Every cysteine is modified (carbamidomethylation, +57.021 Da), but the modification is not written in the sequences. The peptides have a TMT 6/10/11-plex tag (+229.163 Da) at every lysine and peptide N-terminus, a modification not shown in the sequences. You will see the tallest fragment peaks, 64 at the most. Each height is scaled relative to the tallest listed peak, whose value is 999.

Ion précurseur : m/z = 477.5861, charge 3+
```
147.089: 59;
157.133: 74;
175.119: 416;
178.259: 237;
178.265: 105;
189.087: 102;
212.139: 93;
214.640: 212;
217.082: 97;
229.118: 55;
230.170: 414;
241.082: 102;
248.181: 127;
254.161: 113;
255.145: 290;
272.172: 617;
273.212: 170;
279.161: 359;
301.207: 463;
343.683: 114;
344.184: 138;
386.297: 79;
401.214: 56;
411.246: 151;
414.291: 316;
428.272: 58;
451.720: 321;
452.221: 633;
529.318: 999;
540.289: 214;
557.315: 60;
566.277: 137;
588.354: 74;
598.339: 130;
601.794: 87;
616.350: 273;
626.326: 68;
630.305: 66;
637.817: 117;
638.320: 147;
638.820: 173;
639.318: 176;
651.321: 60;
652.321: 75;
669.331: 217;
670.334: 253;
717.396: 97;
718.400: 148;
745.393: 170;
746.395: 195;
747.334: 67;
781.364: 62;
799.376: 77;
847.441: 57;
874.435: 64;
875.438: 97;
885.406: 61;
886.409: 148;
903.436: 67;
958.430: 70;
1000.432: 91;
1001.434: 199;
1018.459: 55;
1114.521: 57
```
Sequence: ALDSEEERPR
Probability correct: 0.99
PTMs: only the fixed ones
Molecular formula: C56[13C]4H100N17[15N]O22
Calculated mass: 1429.7364 Da
Precursor mass error: +0.0 ppm
Intensity explained: 61%
Backbone bonds with an ion: 9 of 9
Explained peaks: 175.119 = y1, 189.087 = internal-SE-CO, 214.640 = y3^2, 217.082 = internal-SE, 229.118 = internal-LD, 230.170 = tag ion, 254.161 = y2-H2O, 255.145 = y2-NH3, 272.172 = y2, 273.212 = a1, 279.161 = y4^2, 301.207 = b1, 343.683 = y5^2, 386.297 = a2, 411.246 = y3-NH3, 414.291 = b2, 428.272 = y3, 451.720 = y7^2, 529.318 = b3, 540.289 = y4-NH3, 557.315 = y4, 588.354 = a4, 598.339 = b4-H2O, 616.350 = b4, 669.331 = y5-NH3, 717.396 = a5, 745.393 = b5, 874.435 = b6, 885.406 = y7-NH3, 1000.432 = y8-NH3

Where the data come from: The biological material was derived from Cricetulus griseus. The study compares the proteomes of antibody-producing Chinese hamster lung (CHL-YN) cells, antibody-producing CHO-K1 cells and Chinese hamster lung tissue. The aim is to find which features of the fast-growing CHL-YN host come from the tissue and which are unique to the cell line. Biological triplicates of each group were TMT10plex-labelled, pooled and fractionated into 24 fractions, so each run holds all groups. Experimental condition: tmt channels: CHO-K1-IgG cells, CHL-YN-IgG cells, lung tissue (triplicates); fraction: 23. Enzyme: trypsin. Instrument and fragmentation method: Orbitrap Fusion Lumos, HCD.